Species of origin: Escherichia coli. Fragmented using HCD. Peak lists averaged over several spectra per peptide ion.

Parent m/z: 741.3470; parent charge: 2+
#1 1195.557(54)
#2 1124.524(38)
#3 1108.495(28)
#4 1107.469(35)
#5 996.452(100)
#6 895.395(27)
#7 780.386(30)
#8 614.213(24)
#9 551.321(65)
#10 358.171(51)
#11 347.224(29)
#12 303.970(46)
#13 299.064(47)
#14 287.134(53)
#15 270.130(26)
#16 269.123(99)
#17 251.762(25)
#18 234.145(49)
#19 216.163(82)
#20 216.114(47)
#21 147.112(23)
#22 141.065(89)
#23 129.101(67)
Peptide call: GTQAQTDNDGFLSK
P(correct): 0.99
Modifications: none
Chemical formula: C61H96N18O25
Backbone bonds with an ion: 8 of 13
Protein: Vitamin B12 transporter BtuB (btuB, P06129)
Species: Escherichia coli
Residues whose order the peaks leave open: G1-Q3, T6-D7, N8-D9, G10-F11
Peak assignments:
#1 1195.557(54) = y(11)
#2 1124.524(38) = y(10)
#3 1108.495(28) = none
#4 1107.469(35) = none
#5 996.452(100) = y(9)
#6 895.395(27) = none
#7 780.386(30) = y(7)
#8 614.213(24) = none
#9 551.321(65) = y(5)
#10 358.171(51) = b(4)
#11 347.224(29) = y(3)
#12 303.970(46) = none
#13 299.064(47) = none
#14 287.134(53) = b(3)
#15 270.130(26) = b(3)-H2O isotope
#16 269.123(99) = b(3)-H2O
#17 251.762(25) = none
#18 234.145(49) = y(2)
#19 216.163(82) = none
#20 216.114(47) = none
#21 147.112(23) = y(1)
#22 141.065(89) = b(2)-H2O
#23 129.101(67) = y(1)-H2O